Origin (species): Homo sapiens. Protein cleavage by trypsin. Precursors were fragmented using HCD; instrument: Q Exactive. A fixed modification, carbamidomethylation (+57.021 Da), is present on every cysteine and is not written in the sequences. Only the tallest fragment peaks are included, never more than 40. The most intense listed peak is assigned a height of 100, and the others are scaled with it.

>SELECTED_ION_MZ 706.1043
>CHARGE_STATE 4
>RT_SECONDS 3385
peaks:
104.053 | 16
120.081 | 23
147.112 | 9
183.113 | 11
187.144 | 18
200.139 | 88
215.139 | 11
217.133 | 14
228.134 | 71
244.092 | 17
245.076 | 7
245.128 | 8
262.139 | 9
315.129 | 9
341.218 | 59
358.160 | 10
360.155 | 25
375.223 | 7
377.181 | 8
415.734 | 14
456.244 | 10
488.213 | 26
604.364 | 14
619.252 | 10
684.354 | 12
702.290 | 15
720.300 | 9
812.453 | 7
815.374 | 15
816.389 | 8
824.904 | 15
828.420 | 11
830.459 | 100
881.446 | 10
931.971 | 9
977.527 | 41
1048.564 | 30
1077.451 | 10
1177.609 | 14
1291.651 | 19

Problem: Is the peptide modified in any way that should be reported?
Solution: No, none.

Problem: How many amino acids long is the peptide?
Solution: 24 residues long.

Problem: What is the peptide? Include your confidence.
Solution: NLIPFDQMTIEDLNEAFPETKLDK (very strong)

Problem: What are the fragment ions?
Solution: {"830.459": "y7", "200.139": "a2", "228.134": "b2", "341.218": "b3", "977.527": "y8", "1048.564": "y9", "488.213": "internal PFDQ", "360.155": "internal PFD", "120.081": "imm. F", "1291.651": "y11", "187.144": "internal TI-28", "244.092": "internal DQ", "104.053": "imm. M", "824.904": "y14^2", "604.364": "y5", "415.734": "y7^2", "217.133": "internal PF-28", "1177.609": "y10", "684.354": "internal PETKLD", "215.139": "internal TI", "828.420": "b7", "881.446": "y15^2", "619.252": "internal PFDQM", "456.244": "internal PETK", "358.160": "internal IED", "315.129": "internal NEA", "931.971": "y16^2", "147.112": "y1", "720.300": "internal PFDQMT", "262.139": "y2", "245.128": "internal PF", "816.389": "y14-17^2", "245.076": "internal ED", "812.453": "y7-18", "375.223": "y3"}

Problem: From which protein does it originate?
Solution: ATP synthase peripheral stalk subunit d, mitochondrial (ATP5PD, O75947), residues 124 to 147.